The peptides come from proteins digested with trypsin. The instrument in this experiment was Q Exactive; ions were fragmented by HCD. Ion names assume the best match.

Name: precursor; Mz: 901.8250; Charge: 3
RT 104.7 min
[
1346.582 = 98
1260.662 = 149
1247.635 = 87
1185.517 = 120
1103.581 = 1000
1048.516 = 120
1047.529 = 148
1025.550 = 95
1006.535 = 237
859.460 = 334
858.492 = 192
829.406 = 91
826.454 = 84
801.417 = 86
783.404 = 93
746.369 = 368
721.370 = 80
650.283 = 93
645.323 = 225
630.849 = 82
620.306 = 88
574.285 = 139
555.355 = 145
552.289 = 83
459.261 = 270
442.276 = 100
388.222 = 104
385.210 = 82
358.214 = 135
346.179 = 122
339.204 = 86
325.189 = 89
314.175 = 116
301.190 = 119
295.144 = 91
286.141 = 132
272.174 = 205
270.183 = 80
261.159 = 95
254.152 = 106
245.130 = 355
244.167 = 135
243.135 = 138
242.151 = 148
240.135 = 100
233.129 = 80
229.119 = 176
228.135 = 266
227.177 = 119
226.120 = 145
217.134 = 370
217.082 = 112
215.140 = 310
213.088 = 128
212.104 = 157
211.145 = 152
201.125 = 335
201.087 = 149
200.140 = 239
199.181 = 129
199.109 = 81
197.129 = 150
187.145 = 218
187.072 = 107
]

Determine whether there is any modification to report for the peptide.
No modification to report.

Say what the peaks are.
| m/z | ion |
|---|---|
| 244.167 | y2 +PK |
| 301.190 | y3 +G |
| 388.222 | y4 +S |
| 459.261 | y5 +A |
| 574.285 | y6 +D |
| 645.323 | y7 +A |
| 746.369 | y8 +T |
| 859.460 | y9 +L |
| 1006.535 | y10 +F |
| 1103.581 | y11 +P |
| 552.289 | y11++ |
| 200.140 | b2 +AK |
| 442.276 | b4 +IE |
| 555.355 | b5 +L |
| 1260.662 | b12 |
| 630.849 | b12++ |
| 325.189 | internal NLP |
| 358.214 | internal LPF |

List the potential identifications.
AKIELSTTLSTDINLPFLTADASGPK, confident, 99%

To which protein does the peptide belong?
Chaperone protein DnaK (hsp70, Q1Q6N6, Kuenenia stuttgartiensis), residues 245 to 270.